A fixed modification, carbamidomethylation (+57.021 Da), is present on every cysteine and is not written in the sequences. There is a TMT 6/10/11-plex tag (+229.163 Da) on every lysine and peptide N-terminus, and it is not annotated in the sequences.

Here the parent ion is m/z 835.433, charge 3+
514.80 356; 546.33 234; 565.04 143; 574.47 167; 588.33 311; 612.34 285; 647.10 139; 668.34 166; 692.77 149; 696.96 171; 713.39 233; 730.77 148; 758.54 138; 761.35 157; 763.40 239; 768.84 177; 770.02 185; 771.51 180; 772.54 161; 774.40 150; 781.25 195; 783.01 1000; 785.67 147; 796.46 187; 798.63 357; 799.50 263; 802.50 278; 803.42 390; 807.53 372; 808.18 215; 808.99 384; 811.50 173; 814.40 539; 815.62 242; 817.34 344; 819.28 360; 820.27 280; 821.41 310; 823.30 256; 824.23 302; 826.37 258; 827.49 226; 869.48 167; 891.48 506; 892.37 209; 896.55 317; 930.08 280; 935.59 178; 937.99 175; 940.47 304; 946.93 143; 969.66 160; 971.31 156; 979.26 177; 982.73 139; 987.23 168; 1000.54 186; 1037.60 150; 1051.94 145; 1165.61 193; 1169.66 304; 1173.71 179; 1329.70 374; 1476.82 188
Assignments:
  612.34 y5
  713.39 y6 +T
  940.47 y8 +LN
  1169.66 y11 +GGD
  1329.70 y12 +C
  1476.82 y13 +F
  807.53 y14^2 +H
  971.31 y17^2 +SLQ
  763.40 b5
  891.48 b6 +Q
  514.80 b7^2 +H
  588.33 b8^2 +F
  668.34 b9^2 +C
  696.96 b10^2 +G
  783.01 b12^2 +GD
  896.55 b14^2 +LN
  946.93 b15^2 +T
  1051.94 b17^2 +PI
  1165.61 b19^2 +QV
  1037.60 y9-H2O
  937.99 b15-H2O^2
  1000.54 a7
  892.37 b6 13C
Assignment: FSVSLQHFCGGDLNTPIQVR
Estimated confidence: almost certain
Modifications: only the fixed ones; Chemical formula: C108[13C]4H175N30[15N]O32S; Intensity explained: 41%; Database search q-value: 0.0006; Species: Rattus norvegicus; Measured neutral mass: 2503.277 Da; Residues the ladder does not order: F1-V3, S4-L5, G11-D12, L13-N14, P16-I17, Q18-V19

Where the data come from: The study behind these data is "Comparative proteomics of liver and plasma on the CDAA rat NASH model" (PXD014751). The sample originates from Rattus norvegicus. Digested with trypsin. Note that the data were acquired on Orbitrap Fusion Lumos with CID fragmentation. The fragment scans are low resolution (about ±0.5 m/z).